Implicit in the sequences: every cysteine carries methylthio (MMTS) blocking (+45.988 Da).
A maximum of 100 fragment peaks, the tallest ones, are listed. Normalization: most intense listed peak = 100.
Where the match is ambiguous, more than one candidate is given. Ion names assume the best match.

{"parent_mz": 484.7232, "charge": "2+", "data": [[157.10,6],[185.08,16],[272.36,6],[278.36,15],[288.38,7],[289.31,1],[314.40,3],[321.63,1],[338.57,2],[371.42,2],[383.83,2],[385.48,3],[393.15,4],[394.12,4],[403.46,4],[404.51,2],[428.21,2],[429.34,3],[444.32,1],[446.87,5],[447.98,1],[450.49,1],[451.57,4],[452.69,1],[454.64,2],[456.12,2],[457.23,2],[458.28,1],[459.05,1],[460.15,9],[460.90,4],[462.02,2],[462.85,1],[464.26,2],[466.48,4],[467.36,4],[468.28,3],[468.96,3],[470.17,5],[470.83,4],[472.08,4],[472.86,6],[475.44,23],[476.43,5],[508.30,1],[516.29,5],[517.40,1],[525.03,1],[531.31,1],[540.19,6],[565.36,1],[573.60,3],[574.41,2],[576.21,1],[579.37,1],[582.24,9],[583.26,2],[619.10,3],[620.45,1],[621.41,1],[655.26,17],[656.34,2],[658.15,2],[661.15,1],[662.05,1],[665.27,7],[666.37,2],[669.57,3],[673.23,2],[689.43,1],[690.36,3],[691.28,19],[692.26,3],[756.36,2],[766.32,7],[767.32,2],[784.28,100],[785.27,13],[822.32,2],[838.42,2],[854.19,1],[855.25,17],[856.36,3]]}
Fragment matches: 393.15 y3 +DMK, 540.19 y4 +F, 655.26 y5 +D, 784.28 y6 +E, 855.25 y7 +A, 428.21 y7^2+, 185.08 b2 +LA, 691.28 b6, 766.32 y6-H2O, 157.10 a2, 475.44 p-H2O^2+, 656.34 y5 13C, 692.26 b6 13C, 767.32 y6-H2O 13C, 785.27 y6 13C, 856.36 y7 13C
Sequences that fit:
- LAEDFDMK - firm
Molecular formula: C42H65N9O15S
Calculated mass: 967.4321 Da
Mass error: -0.2 ppm
Intensity explained: 55%
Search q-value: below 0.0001
Taxon: Bemisia tabaci
Observed mass: 967.432 Da
Order not shown by the fragments: M7-K8

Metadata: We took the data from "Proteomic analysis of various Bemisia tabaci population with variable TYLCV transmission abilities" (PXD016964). The sample derives from Bemisia tabaci. Proteins were subjected to digestion with trypsin. Mass spectrometer used: LTQ Orbitrap Velos. Low-resolution MS/MS; allow 0.5 m/z on fragment masses.